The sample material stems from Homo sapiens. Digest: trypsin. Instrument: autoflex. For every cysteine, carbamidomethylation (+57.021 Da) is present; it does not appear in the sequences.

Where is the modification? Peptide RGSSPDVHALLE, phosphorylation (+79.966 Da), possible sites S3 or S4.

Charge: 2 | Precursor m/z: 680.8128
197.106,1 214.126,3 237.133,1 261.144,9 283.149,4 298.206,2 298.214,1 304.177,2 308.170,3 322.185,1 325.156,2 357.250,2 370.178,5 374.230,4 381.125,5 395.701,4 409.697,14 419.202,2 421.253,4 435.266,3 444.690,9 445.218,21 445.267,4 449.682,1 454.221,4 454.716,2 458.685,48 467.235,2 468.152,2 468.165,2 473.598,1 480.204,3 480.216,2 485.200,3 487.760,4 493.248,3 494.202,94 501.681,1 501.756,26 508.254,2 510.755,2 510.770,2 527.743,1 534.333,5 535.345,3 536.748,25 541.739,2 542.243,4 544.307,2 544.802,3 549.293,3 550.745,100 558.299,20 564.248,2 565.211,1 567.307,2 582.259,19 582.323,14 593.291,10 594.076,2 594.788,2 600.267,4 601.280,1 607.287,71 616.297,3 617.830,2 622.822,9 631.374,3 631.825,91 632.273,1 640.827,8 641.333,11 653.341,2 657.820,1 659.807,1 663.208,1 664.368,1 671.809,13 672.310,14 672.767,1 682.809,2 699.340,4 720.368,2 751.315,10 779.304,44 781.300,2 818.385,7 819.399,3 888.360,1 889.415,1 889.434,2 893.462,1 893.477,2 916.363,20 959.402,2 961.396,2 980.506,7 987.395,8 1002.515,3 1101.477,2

S3 is the modified position, so the peptide reads RGS[+79.9663]SPDVHALLE. b3 at 381.125 and y9 at 980.506 can be matched with the modification on S3, but not with it on S4.

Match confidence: 95%
Interpreted peaks:
197.11  b2-NH3
214.13  b2
237.13  internal VH
261.14  y2
283.15  b3-H3PO4
298.21  internal ALL
308.17  internal VHA
322.19  internal HAL
370.18  b4-H3PO4
374.23  y3
381.13  b3
409.70  b8-H3PO4++
421.25  internal VHAL
435.27  internal HALL
445.22  b9-H3PO4++
445.27  y4
449.68  b8-H2O++
458.69  b8++
467.24  b5-H3PO4
468.17  b4
485.20  b9-H2O++
494.20  b9++
501.76  b10-H3PO4++
541.74  b10-H2O++
542.24  b10-NH3++
550.75  b10++
558.30  b11-H3PO4++
565.21  b5
582.26  b6-H3PO4
582.32  y5
607.29  b11++
631.83  precursor-H3PO4++
663.21  b6-NH3
671.81  precursor-H2O++
672.31  precursor-NH3++
751.32  a7
779.30  b7
818.39  b8-H3PO4
889.43  b9-H3PO4
893.48  y8
916.36  b8
959.40  a9
980.51  y9
987.40  b9
1002.52  b10-H3PO4